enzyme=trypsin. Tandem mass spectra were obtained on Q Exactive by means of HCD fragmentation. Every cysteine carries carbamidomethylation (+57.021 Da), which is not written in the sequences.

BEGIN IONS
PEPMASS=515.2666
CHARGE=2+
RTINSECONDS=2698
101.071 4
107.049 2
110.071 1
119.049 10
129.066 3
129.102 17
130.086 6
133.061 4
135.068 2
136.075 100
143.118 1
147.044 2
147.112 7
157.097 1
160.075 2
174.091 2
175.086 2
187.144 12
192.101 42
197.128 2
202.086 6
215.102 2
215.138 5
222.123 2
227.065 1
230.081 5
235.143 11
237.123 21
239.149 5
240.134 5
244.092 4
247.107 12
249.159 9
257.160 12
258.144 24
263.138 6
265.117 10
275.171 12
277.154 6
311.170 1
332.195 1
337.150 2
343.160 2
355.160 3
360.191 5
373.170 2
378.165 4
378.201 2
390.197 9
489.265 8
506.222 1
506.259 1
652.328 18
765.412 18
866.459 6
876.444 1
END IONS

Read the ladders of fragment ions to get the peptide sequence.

In neutral form, the 2+ precursor at m/z 515.2666 has a mass of 1028.519 Da.

From the C-terminus, the y series, with water plus one proton (19.018) as its origin:
y1 147.112: +128.094 = K
y2 275.171: +128.059 = Q
y3 390.197: +115.026 = D
y4 489.265: +99.068 = V
y5 652.328: +163.063 = Y
y6 765.412: +113.084 = L/I
y7 866.459: +101.047 = T
Mass difference, last y ion to MH+: 163.07 = Y

b series from the N-terminal end, starting value H+ (1.007):
b2 265.117: +264.110 = perhaps T + Y (order unknown)
b3 378.201: +113.084 = L/I

Assigned peptide YTIYVDQK, theoretical mass 1028.518 Da. The mass differences alone cannot distinguish L from I.

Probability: 0.99
Interpreted peaks: 136.075 is imm. Y | 258.144 is y2-NH3 | 237.123 is a2 | 765.412 is y6 | 652.328 is y5 | 129.102 is y1-H2O | 187.144 is int. TI-CO | 257.160 is y2-H2O | 247.107 is b2-H2O | 275.171 is y2 | 235.143 is int. YV-CO | 265.117 is b2 | 390.197 is y3 | 249.159 is int. IY-CO | 489.265 is y4 | 147.112 is y1 | 866.459 is y7 | 130.086 is y1-NH3 | 277.154 is int. IY | 263.138 is int. YV | 215.138 is int. TI | 360.191 is b3-H2O | 101.071 is imm. Q | 378.165 is int. YVD | 244.092 is int. DQ | 215.102 is int. VD | 378.201 is b3 | 373.170 is y3-NH3 | 197.128 is int. TI-H2O | 343.160 is int. VDQ | 506.259 is precursor-H2O²⁺ | 506.222 is int. YVDQ